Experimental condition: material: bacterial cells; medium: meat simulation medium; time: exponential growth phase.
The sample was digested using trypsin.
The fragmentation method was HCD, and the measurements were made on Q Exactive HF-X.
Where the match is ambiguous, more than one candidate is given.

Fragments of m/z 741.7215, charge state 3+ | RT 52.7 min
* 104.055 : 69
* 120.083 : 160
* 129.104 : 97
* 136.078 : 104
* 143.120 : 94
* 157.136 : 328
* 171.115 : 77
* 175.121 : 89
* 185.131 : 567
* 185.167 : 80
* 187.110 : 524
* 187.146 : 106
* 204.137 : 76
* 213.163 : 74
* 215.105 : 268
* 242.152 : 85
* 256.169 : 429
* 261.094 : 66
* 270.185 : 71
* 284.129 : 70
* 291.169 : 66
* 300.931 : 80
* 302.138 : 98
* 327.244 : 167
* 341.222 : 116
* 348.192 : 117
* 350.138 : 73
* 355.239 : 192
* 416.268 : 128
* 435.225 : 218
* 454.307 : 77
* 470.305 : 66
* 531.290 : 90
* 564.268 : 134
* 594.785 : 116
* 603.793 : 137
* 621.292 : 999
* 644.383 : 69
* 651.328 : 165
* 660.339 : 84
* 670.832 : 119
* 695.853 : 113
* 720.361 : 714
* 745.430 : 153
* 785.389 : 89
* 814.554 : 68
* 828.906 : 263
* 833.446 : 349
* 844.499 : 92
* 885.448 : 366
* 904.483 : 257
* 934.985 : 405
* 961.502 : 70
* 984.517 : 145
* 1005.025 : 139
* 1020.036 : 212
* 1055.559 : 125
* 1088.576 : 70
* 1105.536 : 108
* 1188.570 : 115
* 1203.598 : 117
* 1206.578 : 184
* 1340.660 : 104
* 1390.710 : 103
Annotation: {"204.137": "y2+", "291.169": "y3+", "348.192": "y4+", "435.225": "y5+", "564.268": "y6+", "621.292": "y7+", "720.361": "y8+", "833.446": "y9+", "904.483": "y10+", "961.502": "y19++", "1005.025": "y20++", "215.105": "b2+", "302.138": "b3+", "1105.536": "b10+", "1206.578": "b11+", "603.793": "b11++", "660.339": "b12++", "1390.710": "b13+", "695.853": "b13++", "129.104": "y1-H2O+", "284.129": "b3-H2O+", "1188.570": "b11-H2O+", "594.785": "b11-H2O++", "651.328": "b12-H2O++", "187.110": "a2+", "157.136": "int(LA-CO)", "185.131": "int(LA)", "185.167": "int(IV-CO)", "213.163": "int(IV)", "270.185": "int(IVG)", "341.222": "int(AIVG)", "350.138": "int(SFD)", "120.083": "imm(F)"}
Candidate: DVSFDLNKGETLAIVGESGSGK
Confidence: confident, 99%
Mods: none; Error: +16.2 ppm; Explained intensity: 61%; Bonds covered: 13 of 21; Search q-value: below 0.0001; Neutral mass: 2222.143 Da